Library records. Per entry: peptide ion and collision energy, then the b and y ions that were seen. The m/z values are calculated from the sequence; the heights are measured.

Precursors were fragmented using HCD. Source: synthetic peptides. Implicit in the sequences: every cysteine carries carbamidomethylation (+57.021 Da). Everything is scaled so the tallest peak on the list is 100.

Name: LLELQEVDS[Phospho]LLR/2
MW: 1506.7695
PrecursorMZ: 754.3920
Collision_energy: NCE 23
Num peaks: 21
175.119 54 y1
227.175 72 b2
288.203 18 y2
356.218 100 b3
401.287 6 y3
469.302 39 b4
520.245 7 y8 2+
568.285 27 y4
576.787 21 y9 2+
597.361 45 b5
641.308 56 y10 2+
683.312 74 y5
697.850 33 y11 2+
782.381 55 y6
825.472 24 b7
911.423 73 y7
940.499 11 b8
1039.482 38 y8
1152.566 69 y9
1281.609 56 y10
1333.665 18 b11

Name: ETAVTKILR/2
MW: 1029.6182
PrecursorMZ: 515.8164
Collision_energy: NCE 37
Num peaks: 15
175.119 21 y1
231.098 9 b2
265.195 2 y4 2+
288.203 11 y2
302.135 12 b3
315.719 12 y5 2+
365.253 10 y6 2+
400.771 13 y7 2+
401.287 28 y3
451.295 9 y8 2+
529.382 33 y4
630.430 100 y5
729.498 31 y6
800.535 36 y7
901.583 4 y8

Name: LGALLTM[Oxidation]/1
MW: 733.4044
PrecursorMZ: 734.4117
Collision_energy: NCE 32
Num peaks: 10
166.053 43 y1
171.113 11 b2
242.150 100 b3
267.101 92 y2
355.234 90 b4
380.185 34 y3
468.318 15 b5
493.269 6 y4
564.306 2 y5
569.366 8 b6

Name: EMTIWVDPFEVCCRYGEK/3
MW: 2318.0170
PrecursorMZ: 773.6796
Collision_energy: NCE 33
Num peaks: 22
147.113 14 y1
261.090 13 b2
333.177 4 y3
362.138 12 b3
496.240 4 y4
600.760 4 y9 2+
652.341 4 y5
674.295 6 y10 2+
722.821 100 y11 2+
780.334 33 y12 2+
812.372 4 y6
829.869 17 y13 2+
922.908 31 y14 2+
972.403 22 y7
979.450 4 y15 2+
1029.974 3 y16 2+
1071.471 16 y8
1200.514 14 y9
1347.582 8 y10
1444.635 31 y11
1559.662 13 y12
1658.730 3 y13

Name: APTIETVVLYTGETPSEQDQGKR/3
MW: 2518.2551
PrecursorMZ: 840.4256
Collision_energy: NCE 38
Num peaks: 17
169.097 31 b2
175.119 53 y1
270.145 27 b3
360.235 6 y3
488.294 53 y4
522.757 14 y9 2+
603.321 7 y5
712.388 7 b7
731.379 20 y6
811.456 13 b8
860.422 17 y7
947.454 30 y8
1044.507 100 y9
1145.555 23 y10
1331.619 23 y12
1432.666 15 y13
1595.730 5 y14

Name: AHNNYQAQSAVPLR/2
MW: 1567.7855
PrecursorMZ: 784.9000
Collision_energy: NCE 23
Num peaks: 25
175.119 8 y1
209.103 75 b2
288.203 1 y2
323.146 18 b3
385.256 100 y3
437.189 12 b4
484.324 13 y4
555.361 6 y5
600.253 19 b5
642.393 16 y6
680.852 3 y12 2+
728.311 15 b6
749.381 32 y13 2+
770.452 14 y7
799.348 10 b7
841.489 23 y8
927.407 8 b8
969.548 20 y9
1014.439 3 b9
1085.476 6 b10
1132.611 10 y10
1184.544 36 b11
1246.654 13 y11
1360.697 36 y12
1394.681 2 b13